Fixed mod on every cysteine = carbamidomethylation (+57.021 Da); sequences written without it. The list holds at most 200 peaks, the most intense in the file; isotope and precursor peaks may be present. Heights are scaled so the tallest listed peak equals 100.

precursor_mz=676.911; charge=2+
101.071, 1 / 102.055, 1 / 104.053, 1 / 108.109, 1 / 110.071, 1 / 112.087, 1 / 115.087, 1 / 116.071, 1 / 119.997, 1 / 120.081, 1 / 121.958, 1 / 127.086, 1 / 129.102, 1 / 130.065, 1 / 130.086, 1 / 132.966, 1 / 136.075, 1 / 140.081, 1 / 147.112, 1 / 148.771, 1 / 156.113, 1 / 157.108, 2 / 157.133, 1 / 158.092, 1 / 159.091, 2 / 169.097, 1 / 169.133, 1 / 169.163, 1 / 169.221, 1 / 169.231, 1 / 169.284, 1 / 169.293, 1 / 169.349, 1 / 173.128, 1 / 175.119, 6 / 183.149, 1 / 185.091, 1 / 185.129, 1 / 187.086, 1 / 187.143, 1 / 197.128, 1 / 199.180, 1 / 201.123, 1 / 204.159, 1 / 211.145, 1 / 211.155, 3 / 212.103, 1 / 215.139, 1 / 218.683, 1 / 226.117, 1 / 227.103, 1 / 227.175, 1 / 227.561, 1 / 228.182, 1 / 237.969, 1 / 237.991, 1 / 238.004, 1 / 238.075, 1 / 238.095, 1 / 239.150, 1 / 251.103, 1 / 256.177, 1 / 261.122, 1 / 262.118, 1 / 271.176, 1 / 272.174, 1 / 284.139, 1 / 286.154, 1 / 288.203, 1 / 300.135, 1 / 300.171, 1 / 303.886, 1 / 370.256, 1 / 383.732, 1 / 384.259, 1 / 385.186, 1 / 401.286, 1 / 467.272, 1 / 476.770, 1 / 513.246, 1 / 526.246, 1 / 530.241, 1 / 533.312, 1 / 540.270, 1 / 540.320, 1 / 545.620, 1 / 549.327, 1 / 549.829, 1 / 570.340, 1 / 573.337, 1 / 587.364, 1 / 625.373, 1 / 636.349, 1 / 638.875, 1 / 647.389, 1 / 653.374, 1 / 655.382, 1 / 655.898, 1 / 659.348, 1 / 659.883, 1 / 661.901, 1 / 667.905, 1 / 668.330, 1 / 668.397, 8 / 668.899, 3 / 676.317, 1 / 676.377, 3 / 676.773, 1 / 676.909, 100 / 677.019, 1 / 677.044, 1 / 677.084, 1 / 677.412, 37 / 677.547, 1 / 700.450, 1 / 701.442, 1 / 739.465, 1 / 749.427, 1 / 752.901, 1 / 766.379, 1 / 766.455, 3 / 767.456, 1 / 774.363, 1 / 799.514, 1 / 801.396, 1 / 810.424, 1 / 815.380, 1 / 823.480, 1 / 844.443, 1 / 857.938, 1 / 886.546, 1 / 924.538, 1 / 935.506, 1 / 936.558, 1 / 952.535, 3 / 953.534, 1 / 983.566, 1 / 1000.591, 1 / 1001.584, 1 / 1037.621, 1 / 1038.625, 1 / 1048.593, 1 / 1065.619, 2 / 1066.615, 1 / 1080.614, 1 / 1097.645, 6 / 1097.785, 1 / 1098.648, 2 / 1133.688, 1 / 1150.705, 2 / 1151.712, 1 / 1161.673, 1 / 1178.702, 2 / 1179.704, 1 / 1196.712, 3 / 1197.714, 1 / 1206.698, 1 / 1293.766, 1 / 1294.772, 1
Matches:
1) RVPNSVLWLLR: almost certain
Chemical formula: C63H105N19O14
Intensity explained: 72%
From protein: UDP-N-acetylglucosamine--peptide N-acetylglucosaminyltransferase 110 kDa subunit (OGT, O15294)
Position in protein: 867-877
Taxon: Homo sapiens
Neutral mass: 1351.807 Da
Residues whose order the peaks leave open: none
Peak identities: 112.087 = Imm-R-NH3, 157.108 = y1-H2O, 158.092 = y1-NH3, 159.091 = Imm-W, 169.133 = int VP-CO, 175.119 = y1, 197.128 = int VP, 199.180 = int LL-CO, 212.103 = int PN, 227.175 = int LL, 228.182 = a2, 239.150 = b2-NH3, 256.177 = b2, 271.176 = y2-NH3, 272.174 = int LW-CO, 288.203 = y2, 300.171 = int LW, 383.732 = b7++, 384.259 = y3-NH3, 401.286 = y3, 467.272 = b4, 476.770 = b8++, 533.312 = b9++, 540.320 = y9-H2O++, 549.327 = y9++, 549.829 = y9++ 13C, 570.340 = y4-NH3, 587.364 = y4, 625.373 = a6, 636.349 = b6-NH3, 653.374 = b6, 667.905 = parent-H2O++, 668.397 = parent-NH3++, 668.899 = parent-NH3++ 13C, 676.909 = parent++, 700.450 = y5, 749.427 = b7-NH3, 766.455 = b7, 767.456 = b7 13C, 799.514 = y6, 886.546 = y7, 924.538 = a8, 935.506 = b8-NH3, 952.535 = b8, 953.534 = b8 13C, 983.566 = y8-NH3, 1000.591 = y8, 1037.621 = a9, 1038.625 = a9 13C, 1048.593 = b9-NH3, 1065.619 = b9, 1066.615 = b9 13C, 1080.614 = y9-NH3, 1097.645 = y9, 1098.648 = y9 13C, 1150.705 = a10, 1151.712 = a10 13C, 1161.673 = b10-NH3, 1178.702 = b10, 1179.704 = b10 13C, 1196.712 = y10, 1197.714 = y10 13C

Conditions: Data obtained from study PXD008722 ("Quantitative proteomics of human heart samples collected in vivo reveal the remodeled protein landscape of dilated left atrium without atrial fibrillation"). The sample comes from Homo sapiens. Sample details: material: right atrium biopsy; clinical group: mitral valve regurgitation; fraction: 7. Protease for the digest: trypsin. Instrument: Q Exactive (fragmentation by HCD).